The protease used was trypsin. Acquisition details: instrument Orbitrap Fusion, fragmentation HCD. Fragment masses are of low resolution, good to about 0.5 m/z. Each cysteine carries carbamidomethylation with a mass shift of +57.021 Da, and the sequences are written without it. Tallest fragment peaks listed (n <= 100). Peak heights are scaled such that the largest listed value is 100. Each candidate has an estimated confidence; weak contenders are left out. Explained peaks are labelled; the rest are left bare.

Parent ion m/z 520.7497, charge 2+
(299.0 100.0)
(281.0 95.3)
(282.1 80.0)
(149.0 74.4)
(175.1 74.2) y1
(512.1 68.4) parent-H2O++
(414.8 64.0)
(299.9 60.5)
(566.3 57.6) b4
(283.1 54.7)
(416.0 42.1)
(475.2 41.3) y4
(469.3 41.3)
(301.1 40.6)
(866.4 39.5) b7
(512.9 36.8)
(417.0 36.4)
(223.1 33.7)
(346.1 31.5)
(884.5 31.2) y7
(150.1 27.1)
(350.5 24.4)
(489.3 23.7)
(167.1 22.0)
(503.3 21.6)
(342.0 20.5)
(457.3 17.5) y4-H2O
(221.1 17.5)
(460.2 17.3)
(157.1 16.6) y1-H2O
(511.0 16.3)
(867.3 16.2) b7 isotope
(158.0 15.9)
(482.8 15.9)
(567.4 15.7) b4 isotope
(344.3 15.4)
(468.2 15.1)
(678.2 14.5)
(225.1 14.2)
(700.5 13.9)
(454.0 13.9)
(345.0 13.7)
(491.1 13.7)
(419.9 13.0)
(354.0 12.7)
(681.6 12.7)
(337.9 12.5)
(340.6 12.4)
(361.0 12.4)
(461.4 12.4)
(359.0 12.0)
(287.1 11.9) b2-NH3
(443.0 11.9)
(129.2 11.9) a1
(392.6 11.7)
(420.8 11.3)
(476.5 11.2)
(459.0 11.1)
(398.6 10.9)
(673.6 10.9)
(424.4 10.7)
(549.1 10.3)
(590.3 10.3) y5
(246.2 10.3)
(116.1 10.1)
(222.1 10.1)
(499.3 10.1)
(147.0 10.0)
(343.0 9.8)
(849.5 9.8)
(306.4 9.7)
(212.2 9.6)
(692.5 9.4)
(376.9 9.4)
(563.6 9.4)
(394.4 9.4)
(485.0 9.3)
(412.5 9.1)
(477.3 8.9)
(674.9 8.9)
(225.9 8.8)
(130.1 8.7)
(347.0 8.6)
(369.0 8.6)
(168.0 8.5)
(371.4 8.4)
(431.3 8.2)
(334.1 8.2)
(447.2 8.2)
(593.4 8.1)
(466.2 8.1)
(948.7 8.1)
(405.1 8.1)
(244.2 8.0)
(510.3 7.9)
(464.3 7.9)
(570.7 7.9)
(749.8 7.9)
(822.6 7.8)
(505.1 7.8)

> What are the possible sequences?
RFFDNADR, probability 99%

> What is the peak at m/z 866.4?
m/z 866.4 = b7; the first 7 residues (RFFDNAD), charge 1+.